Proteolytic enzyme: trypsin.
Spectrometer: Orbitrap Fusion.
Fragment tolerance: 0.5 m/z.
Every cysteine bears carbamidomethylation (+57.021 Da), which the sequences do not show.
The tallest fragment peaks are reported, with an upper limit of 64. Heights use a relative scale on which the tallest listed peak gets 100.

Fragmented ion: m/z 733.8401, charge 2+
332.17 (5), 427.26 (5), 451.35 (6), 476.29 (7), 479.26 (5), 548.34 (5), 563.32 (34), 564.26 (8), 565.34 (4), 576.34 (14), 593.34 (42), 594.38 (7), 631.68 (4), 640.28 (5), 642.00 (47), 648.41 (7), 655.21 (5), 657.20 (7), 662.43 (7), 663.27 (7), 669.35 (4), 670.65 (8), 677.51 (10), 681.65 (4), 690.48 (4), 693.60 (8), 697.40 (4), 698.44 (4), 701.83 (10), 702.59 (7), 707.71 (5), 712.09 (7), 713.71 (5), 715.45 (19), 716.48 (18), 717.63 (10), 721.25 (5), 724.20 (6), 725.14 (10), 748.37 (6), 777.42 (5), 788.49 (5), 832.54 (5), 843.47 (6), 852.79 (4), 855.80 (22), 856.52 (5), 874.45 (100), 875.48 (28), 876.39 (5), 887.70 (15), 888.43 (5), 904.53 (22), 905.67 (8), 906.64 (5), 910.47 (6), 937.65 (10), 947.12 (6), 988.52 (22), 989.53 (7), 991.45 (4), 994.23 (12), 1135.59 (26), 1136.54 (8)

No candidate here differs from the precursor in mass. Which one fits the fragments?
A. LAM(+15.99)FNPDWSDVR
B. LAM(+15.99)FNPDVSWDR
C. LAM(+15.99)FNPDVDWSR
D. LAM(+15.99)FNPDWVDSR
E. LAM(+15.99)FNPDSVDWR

B

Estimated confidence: near certain, 99%
Assigned peaks: y7 (874.45), y10 2+ (642.00), b5 (593.34), y4 (563.32), y7 M+1 (875.48), y9 (1135.59), y8 (988.52), b8 (904.53), b5-NH3 (576.34), precursor-H2O 2+ (725.14), y11 2+ (677.51), y4 M+1 (564.26), b8 M+1 (905.67), y9 M+1 (1136.54), y3 (476.29), b5 M+1 (594.38), y5 (662.43), y8 M+1 (989.53), a4 (451.35), b3 (332.17), y7-H2O (856.52), b4 (479.26), b6 (690.48), b9 (991.45)